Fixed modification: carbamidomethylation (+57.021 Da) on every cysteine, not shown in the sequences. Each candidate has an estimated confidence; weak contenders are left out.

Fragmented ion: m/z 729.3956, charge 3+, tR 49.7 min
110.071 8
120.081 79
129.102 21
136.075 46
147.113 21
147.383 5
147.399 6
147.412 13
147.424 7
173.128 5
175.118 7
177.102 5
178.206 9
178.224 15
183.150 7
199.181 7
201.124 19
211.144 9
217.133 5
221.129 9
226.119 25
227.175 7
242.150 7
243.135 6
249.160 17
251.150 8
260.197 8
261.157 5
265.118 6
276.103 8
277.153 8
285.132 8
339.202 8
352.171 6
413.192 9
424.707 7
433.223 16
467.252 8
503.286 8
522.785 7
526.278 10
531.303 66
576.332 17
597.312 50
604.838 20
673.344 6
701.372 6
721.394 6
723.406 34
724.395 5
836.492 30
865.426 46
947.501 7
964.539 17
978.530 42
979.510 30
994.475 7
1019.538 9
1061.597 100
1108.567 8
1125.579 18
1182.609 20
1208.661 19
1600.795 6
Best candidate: FHQLAPNGIFPQLFQSTIK
Reliability: confident, 99%
Not ruled out: none
Monoisotopic mass: 2185.1684 Da
Error: -1.6 ppm
Share of listed intensity explained: 67%
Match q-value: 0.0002
Precursor neutral mass: 2185.165 Da
Peptide ends: one end was not made by the enzyme
Labelled peaks: 147.113 = y1 +K, 260.197 = y2 +I, 576.332 = y5 +QST, 723.406 = y6 +F, 836.492 = y7 +L, 964.539 = y8 +Q, 1061.597 = y9 +P, 531.303 = y9++, 1208.661 = y10 +F, 604.838 = y10++, 285.132 = b2 +FH, 413.192 = b3 +Q, 526.278 = b4 +L, 597.312 = b5 +A, 865.426 = b8 +PNG, 433.223 = b8++, 978.530 = b9 +I, 1125.579 = b10 +F, 129.102 = y1-H2O, 947.501 = y8-NH3, 522.785 = y9-NH3++, 424.707 = b8-NH3++, 1108.567 = b10-NH3, 226.119 = internal PQ, 242.150 = internal QL, 261.157 = internal IF, 339.202 = internal PQL, 110.071 = imm(H), 120.081 = imm(F)

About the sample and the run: Sample details: run type: standard; material: synthetic tryptic peptide pool. Measured on Orbitrap Fusion ETD (HCD). Sample: chemically synthesised peptides.